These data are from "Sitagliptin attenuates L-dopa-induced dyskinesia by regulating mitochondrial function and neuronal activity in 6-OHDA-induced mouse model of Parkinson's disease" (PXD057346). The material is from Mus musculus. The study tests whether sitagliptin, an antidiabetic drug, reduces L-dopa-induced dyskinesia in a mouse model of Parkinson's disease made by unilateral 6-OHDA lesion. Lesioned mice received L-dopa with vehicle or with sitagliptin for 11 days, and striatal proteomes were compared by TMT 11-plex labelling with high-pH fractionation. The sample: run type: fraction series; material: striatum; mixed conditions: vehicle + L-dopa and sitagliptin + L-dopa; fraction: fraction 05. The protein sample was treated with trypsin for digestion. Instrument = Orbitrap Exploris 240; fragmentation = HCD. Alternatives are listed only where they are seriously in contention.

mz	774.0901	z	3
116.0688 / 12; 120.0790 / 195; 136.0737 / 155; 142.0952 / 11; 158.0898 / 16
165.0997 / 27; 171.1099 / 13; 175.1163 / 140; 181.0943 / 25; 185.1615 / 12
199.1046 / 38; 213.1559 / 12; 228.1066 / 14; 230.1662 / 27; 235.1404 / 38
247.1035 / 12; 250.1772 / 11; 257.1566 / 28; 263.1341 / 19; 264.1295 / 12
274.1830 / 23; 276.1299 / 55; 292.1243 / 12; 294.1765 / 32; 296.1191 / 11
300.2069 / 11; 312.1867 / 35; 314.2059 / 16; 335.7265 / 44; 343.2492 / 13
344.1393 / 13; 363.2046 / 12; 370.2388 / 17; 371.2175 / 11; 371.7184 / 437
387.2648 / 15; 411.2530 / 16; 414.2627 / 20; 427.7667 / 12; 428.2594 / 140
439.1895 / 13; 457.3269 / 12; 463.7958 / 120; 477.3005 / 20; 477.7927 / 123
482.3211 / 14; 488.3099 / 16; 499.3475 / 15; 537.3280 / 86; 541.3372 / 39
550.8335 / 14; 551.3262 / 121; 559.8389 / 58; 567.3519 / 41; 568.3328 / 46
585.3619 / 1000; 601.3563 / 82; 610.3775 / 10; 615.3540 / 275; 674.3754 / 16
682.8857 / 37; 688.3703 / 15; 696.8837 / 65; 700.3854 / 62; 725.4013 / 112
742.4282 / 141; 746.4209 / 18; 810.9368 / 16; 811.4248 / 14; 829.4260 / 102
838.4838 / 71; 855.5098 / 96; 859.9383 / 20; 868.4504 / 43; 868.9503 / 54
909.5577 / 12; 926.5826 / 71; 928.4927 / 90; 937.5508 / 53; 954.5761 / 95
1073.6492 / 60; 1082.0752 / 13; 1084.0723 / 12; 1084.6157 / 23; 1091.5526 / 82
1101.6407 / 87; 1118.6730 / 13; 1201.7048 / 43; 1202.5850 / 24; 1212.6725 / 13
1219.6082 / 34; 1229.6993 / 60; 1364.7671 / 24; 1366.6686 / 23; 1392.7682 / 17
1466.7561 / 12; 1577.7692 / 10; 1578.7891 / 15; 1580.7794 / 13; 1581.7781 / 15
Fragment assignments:
m/z 175.1163: y1 +R
m/z 274.1830: y2 +V
m/z 387.2648: y3 +I
m/z 488.3099: y4 +T
m/z 585.3619: y5 +P
m/z 700.3854: y6 +D
m/z 829.4260: y7 +E
m/z 928.4927: y8 +V
m/z 1091.5526: y9 +Y
m/z 1219.6082: y10 +Q
m/z 1366.6686: y11 +F
m/z 343.2492: b1 +[TMT6plex]-I
m/z 499.3475: b2 +R
m/z 250.1772: b2++
m/z 314.2059: b3++ +Q
m/z 742.4282: b4 +D
m/z 371.7184: b4++
m/z 855.5098: b5 +L
m/z 428.2594: b5++
m/z 954.5761: b6 +V
m/z 477.7927: b6++
m/z 1101.6407: b7 +F
m/z 551.3262: b7++
m/z 1229.6993: b8 +Q
m/z 615.3540: b8++
m/z 1392.7682: b9 +Y
m/z 696.8837: b9++
m/z 746.4209: b10++ +V
m/z 810.9368: b11++ +E
m/z 868.4504: b12++ +D
m/z 158.0898: y1-NH3
m/z 257.1566: y2-NH3
m/z 370.2388: y3-NH3
m/z 567.3519: y5-H2O
m/z 568.3328: y5-NH3
m/z 811.4248: y7-H2O
m/z 1202.5850: y10-NH3
m/z 482.3211: b2-NH3
m/z 610.3775: b3-NH3
m/z 725.4013: b4-NH3
m/z 363.2046: b4-NH3++
m/z 838.4838: b5-NH3
m/z 937.5508: b6-NH3
m/z 1084.6157: b7-NH3
m/z 1212.6725: b8-NH3
m/z 688.3703: b9-NH3++
m/z 859.9383: b12-NH3++
m/z 926.5826: a6
m/z 1073.6492: a7
m/z 1201.7048: a8
m/z 1364.7671: a9
m/z 171.1099: internal PT-CO
m/z 181.0943: internal PT-H2O
m/z 185.1615: internal LV-CO
m/z 199.1046: internal PT
m/z 213.1559: internal LV
m/z 235.1404: internal YV-CO
m/z 263.1341: internal YV
m/z 264.1295: internal QY-CO
m/z 276.1299: internal FQ
m/z 292.1243: internal QY
m/z 294.1765: internal PTI-H2O
m/z 312.1867: internal PTI
m/z 344.1393: internal VED
m/z 411.2530: internal PTIV
m/z 439.1895: internal FQY
m/z 120.0790: F immonium
m/z 136.0737: Y immonium
m/z 230.1662: cleaved tag
m/z 868.9503: b12++ isotope
Sequence: [TMT6plex]-IRQDLVFQYVEDPTIVR 99%
Modifications: a TMT 6/10/11-plex tag on the N-terminus
Formula: C103[13C]4H171N26[15N]O30
Calculated monoisotopic mass: 2319.2790 Da
Error: -13.1 ppm
Protein: Plexin-A4 (Plxna4, Q80UG2)
Residues: 1027-1043
Organism: Mus musculus
Measured neutral mass: 2319.248 Da
Residues the ladder does not order: none